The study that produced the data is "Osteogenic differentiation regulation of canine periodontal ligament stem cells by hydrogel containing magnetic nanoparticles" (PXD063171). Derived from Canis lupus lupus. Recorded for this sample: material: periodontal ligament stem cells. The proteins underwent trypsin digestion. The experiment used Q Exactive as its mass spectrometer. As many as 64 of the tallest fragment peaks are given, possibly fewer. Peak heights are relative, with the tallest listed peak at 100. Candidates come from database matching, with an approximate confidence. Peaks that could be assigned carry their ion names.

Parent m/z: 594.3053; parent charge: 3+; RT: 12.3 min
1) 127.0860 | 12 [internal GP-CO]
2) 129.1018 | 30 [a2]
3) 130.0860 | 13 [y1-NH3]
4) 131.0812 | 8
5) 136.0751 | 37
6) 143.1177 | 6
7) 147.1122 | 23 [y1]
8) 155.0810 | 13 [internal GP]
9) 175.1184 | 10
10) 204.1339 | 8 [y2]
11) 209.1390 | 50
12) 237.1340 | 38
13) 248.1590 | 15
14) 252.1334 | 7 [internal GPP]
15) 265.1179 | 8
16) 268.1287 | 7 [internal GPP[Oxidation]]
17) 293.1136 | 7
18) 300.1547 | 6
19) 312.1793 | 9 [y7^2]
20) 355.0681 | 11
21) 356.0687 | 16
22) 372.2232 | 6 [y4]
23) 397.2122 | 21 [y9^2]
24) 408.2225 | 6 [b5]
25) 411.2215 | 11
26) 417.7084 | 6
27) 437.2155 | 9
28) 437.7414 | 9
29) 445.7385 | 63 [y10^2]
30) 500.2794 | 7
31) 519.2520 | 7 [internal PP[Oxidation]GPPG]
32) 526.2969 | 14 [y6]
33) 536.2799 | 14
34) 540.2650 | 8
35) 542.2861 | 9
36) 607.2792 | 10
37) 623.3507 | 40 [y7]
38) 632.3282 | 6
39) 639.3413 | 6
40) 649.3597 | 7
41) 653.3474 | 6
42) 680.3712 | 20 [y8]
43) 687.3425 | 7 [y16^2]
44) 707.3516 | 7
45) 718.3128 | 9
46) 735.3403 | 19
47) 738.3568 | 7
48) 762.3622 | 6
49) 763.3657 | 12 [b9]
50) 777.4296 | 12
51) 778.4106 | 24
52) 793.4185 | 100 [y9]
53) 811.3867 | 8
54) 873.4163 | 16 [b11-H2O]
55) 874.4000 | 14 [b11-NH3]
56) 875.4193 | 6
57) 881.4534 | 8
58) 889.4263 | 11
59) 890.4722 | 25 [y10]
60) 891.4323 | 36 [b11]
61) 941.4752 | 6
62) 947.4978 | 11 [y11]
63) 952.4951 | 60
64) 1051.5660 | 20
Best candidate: VGPPGPSGNAGPP[Oxidation]GPPGPAGK, probability 0.90
Modifications: oxidation on P13; Error: +2.1 ppm; Share of listed intensity explained: 50%; Backbone bonds with an ion: 11 of 20; Observed mass: 1779.894 Da